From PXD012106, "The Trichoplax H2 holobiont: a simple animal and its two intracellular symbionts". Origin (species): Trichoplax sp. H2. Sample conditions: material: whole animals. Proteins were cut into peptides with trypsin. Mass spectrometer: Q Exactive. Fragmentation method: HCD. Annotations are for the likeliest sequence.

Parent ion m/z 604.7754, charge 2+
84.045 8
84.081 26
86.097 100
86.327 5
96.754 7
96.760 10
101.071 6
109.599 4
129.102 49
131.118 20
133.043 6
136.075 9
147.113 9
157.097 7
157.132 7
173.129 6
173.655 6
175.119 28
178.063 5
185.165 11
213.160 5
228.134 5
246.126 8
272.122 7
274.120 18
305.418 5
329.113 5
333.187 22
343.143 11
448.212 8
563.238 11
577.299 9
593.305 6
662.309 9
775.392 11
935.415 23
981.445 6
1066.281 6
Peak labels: 175.119 -> y1 +R, 333.187 -> y3 +GT, 448.212 -> y4 +D, 563.238 -> y5 +D, 662.309 -> y6 +V, 775.392 -> y7 +L, 935.415 -> y8 +C[Carbamidomethyl], 274.120 -> b2 +IC[Carbamidomethyl], 246.126 -> a2, 185.165 -> internal LV-CO, 213.160 -> internal LV, 86.097 -> Imm-L/I, 133.043 -> Imm-C(cam)
Leading candidate: IC[Carbamidomethyl]C[Carbamidomethyl]LVDDGTR
ID confidence: firm, 99%
Chemical formula: C47H81N15O18S2 | Calculated mass: 1207.5325 Da | Error: +3.1 ppm | Backbone bonds with an ion: 7 of 9 | Stretches of unproven order: I1-C2, G8-T9